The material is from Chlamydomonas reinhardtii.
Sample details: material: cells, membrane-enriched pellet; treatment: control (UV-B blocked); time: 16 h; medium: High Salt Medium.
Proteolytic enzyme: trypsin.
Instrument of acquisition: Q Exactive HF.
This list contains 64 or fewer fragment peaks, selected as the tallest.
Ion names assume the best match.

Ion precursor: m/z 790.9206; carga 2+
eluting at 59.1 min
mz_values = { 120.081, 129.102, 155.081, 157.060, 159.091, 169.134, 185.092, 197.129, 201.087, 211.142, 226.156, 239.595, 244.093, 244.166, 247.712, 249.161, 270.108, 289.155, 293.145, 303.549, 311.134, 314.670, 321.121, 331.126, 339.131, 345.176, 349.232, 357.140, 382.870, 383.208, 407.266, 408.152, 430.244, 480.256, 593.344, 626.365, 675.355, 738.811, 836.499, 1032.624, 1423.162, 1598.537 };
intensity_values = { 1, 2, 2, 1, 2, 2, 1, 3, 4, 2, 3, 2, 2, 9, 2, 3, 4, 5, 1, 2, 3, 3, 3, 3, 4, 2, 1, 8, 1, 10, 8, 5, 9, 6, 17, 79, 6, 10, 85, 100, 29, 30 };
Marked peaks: y2 = 244.166, y3 = 430.244, y5 = 626.365, y7 = 836.499, y9 = 1032.624, b2 = 201.087, y1-H2O = 129.102, y2-H2O = 226.156, b3-H2O = 270.108, b4-H2O = 357.140, int(PV-CO) = 169.134, int(SP) = 185.092, int(PV) = 197.129, int(PI) = 211.142, int(PVW) = 383.208, int(PVPI) = 407.266, int(PIPVW) = 593.344, imm. W = 159.091
Leading candidate: EASSSSPVPIPVWPK
Confidence in the match: very likely, 90%
Modifications: none
Formula: C73H113N17O22
Error: +1.3 ppm
Intensity explained: 73%
Protein's organism: Chlamydomonas reinhardtii
Measured neutral mass: 1579.827 Da
Termini: one end was not made by the enzyme